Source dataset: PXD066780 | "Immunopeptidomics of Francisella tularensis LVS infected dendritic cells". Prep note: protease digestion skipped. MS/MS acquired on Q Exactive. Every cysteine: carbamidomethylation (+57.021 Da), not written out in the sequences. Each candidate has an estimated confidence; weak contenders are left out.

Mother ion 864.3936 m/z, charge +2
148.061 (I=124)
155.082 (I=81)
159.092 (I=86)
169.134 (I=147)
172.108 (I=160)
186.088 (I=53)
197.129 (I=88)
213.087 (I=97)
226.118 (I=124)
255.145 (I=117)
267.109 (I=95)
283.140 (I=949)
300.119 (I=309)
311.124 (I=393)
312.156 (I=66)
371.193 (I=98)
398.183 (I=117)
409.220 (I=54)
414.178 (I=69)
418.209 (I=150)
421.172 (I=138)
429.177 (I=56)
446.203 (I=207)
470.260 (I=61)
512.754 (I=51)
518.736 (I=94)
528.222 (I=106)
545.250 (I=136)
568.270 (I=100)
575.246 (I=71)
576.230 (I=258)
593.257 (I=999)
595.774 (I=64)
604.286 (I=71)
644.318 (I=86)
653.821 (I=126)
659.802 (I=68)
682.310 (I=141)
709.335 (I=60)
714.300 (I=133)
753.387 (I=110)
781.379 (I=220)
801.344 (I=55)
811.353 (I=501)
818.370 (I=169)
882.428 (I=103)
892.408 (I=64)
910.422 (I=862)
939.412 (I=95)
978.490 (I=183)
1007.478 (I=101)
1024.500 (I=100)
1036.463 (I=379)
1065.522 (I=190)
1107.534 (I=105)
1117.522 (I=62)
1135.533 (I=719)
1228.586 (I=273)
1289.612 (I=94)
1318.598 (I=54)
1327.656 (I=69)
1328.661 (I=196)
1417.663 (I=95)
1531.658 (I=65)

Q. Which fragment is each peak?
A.
148.061: y(1) +E
311.124: y(2) +Y
593.257: y(5) +PGQ
818.370: y(7) +PQ
1531.658: y(12)
197.129: b(2) +VP
644.318: b(5) +WNF
781.379: b(6) +H
910.422: b(7) +E
1007.478: b(8) +P
1135.533: b(9) +Q
568.270: b(9)(2+)
1289.612: b(11) +PG
1417.663: b(12) +Q
709.335: b(12)(2+)
421.172: y(3)-H2O
575.246: y(5)-H2O
576.230: y(5)-NH3
801.344: y(7)-NH3
892.408: b(7)-H2O
1117.522: b(9)-H2O
169.134: a(2)
753.387: a(6)
882.428: a(7)
1107.534: a(9)
155.082: internal PG
186.088: internal GQ
226.118: internal PQ
267.109: internal HE
283.140: internal QPG
398.183: internal PWN
414.178: internal FHE
446.203: internal PGQY
528.222: internal NFHE
545.250: internal PWNF
682.310: internal PWNFH
811.353: internal PWNFHE
159.092: Imm-W

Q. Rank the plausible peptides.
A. VPWNFHEPQPGQYE - 99%

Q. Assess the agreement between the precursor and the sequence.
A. The m/z should be 864.3943 in theory, so the error is -0.8 ppm.

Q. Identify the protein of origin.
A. Beta-galactosidase (Glb1, P23780, Mus musculus), residues 85 to 98; it is shared, with other genes numbering 2.